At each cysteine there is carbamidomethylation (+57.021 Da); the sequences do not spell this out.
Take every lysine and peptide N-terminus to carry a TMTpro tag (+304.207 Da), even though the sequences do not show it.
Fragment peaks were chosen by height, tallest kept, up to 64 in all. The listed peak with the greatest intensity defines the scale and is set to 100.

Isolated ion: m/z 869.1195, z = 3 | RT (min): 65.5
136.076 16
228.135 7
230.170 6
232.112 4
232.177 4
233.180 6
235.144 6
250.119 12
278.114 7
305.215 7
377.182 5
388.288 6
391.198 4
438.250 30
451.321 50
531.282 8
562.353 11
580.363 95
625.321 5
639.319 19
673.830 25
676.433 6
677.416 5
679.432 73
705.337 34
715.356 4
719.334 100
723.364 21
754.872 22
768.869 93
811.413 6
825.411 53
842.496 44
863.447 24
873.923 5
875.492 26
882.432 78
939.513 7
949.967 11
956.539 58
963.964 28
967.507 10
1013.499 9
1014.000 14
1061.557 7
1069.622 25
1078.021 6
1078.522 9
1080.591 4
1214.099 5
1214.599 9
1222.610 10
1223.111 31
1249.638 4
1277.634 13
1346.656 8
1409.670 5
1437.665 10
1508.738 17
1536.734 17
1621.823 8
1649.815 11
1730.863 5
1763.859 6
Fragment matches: [(451.321, "y1 +K"), (580.363, "y2 +E"), (679.432, "y3 +V"), (842.496, "y4 +Y"), (956.539, "y5 +N"), (1069.622, "y6 +I"), (1730.863, "y12"), (875.492, "b5"), (438.250, "b5^2+"), (1061.557, "b7 +GE"), (531.282, "b7^2+"), (1277.634, "b9 +SE"), (639.319, "b9^2+"), (1437.665, "b10 +C"), (719.334, "b10^2+"), (1536.734, "b11 +V"), (768.869, "b11^2+"), (1649.815, "b12 +I"), (825.411, "b12^2+"), (1763.859, "b13 +N"), (882.432, "b13^2+"), (963.964, "b14^2+ +Y"), (1013.499, "b15^2+ +V"), (1078.021, "b16^2+ +E"), (562.353, "y2-H2O"), (939.513, "y5-NH3"), (873.923, "b13-NH3^2+"), (1249.638, "a9"), (1409.670, "a10"), (1508.738, "a11"), (1621.823, "a12"), (863.447, "prec-NH3^3+"), (228.135, "internal IN"), (250.119, "internal NY-CO"), (278.114, "internal NY"), (377.182, "internal NYV"), (391.198, "internal INY"), (136.076, "immonium Y"), (305.215, "intact tag"), (1014.000, "b15^2+ iso1"), (1078.522, "b16^2+ iso1")]
Interpretation: LRGEDGESECVINYVEK (0.99)
Cleavages seen: 10 of 16 | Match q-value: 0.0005 | Source protein: Cytosolic 10-formyltetrahydrofolate dehydrogenase (Aldh1l1, Q8R0Y6) | Neutral mass: 2604.337 Da | Order not fixed by the main ion series: L1-D5, G6-E7, S8-E9

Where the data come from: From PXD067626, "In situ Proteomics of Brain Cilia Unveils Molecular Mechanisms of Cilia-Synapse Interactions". Sample organism: Mus musculus. The sample: extract: streptavidin-enriched biotinylated proteins; fraction: fraction 4. The peptides result from digestion with trypsin. Fragmentation type: HCD.